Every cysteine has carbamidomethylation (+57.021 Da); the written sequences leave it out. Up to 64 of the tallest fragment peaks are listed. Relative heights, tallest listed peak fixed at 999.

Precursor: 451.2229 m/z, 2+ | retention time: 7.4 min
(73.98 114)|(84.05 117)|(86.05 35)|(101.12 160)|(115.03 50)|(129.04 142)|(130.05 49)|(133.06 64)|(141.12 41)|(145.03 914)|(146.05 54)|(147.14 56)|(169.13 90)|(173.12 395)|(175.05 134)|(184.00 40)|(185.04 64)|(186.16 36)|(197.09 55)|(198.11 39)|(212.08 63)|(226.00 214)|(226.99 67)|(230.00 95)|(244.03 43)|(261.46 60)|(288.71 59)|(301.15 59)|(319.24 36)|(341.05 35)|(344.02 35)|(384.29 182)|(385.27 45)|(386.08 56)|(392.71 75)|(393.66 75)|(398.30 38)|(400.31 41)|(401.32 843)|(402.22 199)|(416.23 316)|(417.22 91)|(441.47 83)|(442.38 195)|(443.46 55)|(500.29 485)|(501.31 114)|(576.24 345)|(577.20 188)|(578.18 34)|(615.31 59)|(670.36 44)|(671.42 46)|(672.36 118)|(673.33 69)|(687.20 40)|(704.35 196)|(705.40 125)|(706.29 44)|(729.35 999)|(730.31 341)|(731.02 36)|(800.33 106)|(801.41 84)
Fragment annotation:
  73.98 a1+
  145.03 a2+
  173.12 b2+
  175.05 y1+
  212.08 b3-H2O+
  230.00 b3+
  384.29 y3-NH3+ or b5-H2O+
  401.32 y3+
  402.22 b5+
  442.38 precursor-H2O++
  500.29 y4+
  615.31 y5+
  672.36 y6+
  729.35 y7+
  730.31 y7+ iso1
  800.33 y8+
Match: TAGGDVPER - near certain, 99%
Chemical formula: C36H60N12O15
Precursor mass error: +1.3 ppm
Bonds covered: 7 of 8
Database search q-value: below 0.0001

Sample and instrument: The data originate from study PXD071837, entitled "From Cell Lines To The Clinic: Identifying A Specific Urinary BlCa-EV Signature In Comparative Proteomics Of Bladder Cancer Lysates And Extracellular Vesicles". Biological source: Homo sapiens. Proteolysis was carried out with trypsin. Instrument: Orbitrap Eclipse; fragmentation: HCD. Fragment m/z values are accurate only to about 0.5.